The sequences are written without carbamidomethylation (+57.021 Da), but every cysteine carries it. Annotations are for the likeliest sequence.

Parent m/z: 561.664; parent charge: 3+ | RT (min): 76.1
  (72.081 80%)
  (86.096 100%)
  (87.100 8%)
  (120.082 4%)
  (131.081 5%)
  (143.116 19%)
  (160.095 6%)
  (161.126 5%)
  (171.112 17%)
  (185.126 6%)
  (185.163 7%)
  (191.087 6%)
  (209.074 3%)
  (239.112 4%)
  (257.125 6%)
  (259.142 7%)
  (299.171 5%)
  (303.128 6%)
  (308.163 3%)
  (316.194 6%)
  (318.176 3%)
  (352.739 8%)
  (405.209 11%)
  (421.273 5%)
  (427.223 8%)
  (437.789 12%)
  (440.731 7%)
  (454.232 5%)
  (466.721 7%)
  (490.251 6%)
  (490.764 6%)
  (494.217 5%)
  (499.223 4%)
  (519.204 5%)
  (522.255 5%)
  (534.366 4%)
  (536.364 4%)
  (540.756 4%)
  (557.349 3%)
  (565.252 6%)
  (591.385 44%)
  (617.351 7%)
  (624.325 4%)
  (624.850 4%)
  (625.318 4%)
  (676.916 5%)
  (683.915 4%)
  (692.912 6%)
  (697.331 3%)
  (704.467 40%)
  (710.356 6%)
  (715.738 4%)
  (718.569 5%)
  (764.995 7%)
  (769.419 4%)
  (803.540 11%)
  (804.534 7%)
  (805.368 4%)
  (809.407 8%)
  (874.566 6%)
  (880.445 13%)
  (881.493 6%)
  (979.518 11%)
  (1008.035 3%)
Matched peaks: nothing assigned
Candidates: none found
Observed mass: 1681.970 Da

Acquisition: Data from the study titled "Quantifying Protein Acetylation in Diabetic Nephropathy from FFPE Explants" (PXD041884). Material from Homo sapiens was analysed. FFPE curls deparaffinized with heptane, proteins extracted with Qproteome FFPE kit plus sonication, urea tryptic digestion, Sep-Pak cleanup, acetyl-Lys immunoprecipitation; reversed-phase LC on Agilent 6550 Q-TOF, positive mode, data-dependent CID MS/MS for library, MS-only for quantitation. Conditions of this sample: material: kidney explant tissue (formalin-fixed paraffin-embedded); clinical group: non-diabetic control. Protease used: trypsin. Acquired on 6550 iFunnel Q-TOF LC/MS with CID.